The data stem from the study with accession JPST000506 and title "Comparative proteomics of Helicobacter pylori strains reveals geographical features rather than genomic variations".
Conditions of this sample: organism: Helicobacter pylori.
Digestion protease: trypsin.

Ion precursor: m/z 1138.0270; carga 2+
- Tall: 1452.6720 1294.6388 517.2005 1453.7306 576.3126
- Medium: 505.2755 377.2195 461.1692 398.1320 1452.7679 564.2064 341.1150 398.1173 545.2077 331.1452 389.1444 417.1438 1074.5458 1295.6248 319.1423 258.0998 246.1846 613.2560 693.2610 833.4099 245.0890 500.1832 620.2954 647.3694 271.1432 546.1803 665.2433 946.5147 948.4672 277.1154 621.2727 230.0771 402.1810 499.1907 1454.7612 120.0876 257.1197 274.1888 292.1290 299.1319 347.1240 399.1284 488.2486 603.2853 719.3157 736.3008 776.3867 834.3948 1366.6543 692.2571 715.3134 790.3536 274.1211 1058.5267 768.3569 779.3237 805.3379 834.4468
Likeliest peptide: EDNGFFISAGYQIGEAAQMVK 90%
Observed mass: 2274.039 Da; Specificity: one end was not made by the enzyme
Ion assignments: 246.1846 = y2; 292.1290 = AGY internal; 377.2195 = y3; 398.1320 = b4-H2O; 488.2486 = y4-NH3; 505.2755 = y4; 546.1803 = b5-NH3; 576.3126 = y5; 692.2571 = b6-H2O; 776.3867 = y7; 805.3379 = b7-H2O; 833.4099 = y8; 1074.5458 = y10; 1294.6388 = y12